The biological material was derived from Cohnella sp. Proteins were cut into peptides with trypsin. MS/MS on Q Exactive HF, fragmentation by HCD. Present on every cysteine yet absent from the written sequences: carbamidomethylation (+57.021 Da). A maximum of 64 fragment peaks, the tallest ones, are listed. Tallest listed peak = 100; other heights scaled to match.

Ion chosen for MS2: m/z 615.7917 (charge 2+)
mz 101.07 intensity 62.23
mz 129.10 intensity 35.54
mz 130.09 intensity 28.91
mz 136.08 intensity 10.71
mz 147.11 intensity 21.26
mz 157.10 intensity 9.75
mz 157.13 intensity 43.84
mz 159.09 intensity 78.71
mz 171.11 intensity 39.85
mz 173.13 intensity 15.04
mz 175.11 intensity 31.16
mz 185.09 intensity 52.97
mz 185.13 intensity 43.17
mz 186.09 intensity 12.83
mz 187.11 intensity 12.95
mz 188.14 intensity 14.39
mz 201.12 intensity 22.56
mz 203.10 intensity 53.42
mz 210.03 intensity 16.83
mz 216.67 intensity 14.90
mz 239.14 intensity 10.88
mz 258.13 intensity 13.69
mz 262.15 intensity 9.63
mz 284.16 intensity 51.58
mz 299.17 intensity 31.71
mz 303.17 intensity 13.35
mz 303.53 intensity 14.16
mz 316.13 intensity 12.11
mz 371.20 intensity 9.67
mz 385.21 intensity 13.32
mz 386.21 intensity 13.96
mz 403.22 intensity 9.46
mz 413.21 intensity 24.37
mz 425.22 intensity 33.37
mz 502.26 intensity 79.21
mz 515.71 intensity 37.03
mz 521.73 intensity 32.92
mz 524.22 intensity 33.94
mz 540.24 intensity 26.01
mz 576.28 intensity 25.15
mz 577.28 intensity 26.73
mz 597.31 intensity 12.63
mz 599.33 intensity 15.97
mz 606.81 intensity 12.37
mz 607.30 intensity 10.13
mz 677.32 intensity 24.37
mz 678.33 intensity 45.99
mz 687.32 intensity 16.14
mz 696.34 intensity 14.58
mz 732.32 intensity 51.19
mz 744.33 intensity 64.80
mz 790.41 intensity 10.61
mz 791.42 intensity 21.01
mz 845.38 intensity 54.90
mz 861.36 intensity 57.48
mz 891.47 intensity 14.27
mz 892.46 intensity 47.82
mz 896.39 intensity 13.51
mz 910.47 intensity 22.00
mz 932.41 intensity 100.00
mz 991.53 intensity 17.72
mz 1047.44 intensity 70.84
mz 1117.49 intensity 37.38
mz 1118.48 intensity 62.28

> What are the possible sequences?
LGQSTGFDYSR 99%

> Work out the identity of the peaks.
y2 (262.15); y3 (425.22); y4 (540.24); y5 (687.32); y6 (744.33); y7 (845.38); y8 (932.41); y10 (1117.49); b2 (171.11); b3 (299.17); b4 (386.21); y9-H2O^2 (521.73); imm(Q) (101.07); imm(Y) (136.08)

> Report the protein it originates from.
Cystathionine gamma-synthase (DFP98_118114, A0A3D9IXD5, Cohnella phaseoli), residues 36 to 46.

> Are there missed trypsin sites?
No missed cleavages.

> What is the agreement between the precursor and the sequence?
m/z calculated: 615.7911. Resulting error: +1.0 ppm.